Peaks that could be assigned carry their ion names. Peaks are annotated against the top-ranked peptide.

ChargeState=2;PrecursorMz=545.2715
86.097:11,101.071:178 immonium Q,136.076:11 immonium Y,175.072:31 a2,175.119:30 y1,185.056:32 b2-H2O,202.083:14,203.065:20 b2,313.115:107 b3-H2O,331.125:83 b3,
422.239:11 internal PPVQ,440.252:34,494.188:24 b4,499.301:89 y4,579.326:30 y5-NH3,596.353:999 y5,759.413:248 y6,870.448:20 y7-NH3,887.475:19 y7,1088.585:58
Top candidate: DSQYPPVQR, 99%
PTMs: none; Monoisotopic mass: 1088.5251 Da; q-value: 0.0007; Protein match: Nuclear pore complex protein Nup153 (NUP153, P49790); Residues the ladder does not order: D1-S2, P6-Q8

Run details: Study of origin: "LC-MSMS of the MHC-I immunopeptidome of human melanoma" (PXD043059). Species: Homo sapiens. Recorded for this sample: extract: MHC class I immunoprecipitated peptides. The workflow contained no protease digestion step. Tandem mass spectra were obtained on orbitrap.